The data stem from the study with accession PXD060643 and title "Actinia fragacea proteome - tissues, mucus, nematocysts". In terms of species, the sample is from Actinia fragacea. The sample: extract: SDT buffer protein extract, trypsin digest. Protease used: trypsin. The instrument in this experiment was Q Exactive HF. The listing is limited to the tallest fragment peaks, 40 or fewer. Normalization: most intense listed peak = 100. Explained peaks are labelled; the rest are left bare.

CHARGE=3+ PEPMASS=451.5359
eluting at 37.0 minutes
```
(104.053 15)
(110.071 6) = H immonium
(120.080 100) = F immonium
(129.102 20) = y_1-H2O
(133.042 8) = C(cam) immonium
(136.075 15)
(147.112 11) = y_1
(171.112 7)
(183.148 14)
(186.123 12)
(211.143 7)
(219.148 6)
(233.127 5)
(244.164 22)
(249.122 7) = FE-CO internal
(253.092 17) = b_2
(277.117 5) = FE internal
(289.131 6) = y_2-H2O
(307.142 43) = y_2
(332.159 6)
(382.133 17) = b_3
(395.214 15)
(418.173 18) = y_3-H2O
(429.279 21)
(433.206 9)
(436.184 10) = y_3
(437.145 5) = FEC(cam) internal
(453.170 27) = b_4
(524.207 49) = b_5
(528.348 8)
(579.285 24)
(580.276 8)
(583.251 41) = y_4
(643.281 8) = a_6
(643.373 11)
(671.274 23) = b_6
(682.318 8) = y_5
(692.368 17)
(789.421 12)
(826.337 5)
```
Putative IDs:
1) DHEAAFVFEC(cam)K: almost certain, 99%
PTMs: carbamidomethylation on C10
Elemental formula: C60H85N15O19S
Mass error: -0.6 ppm
Backbone bonds with an ion: 9 of 10
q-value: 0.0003
Order not fixed by the main ion series: D1-H2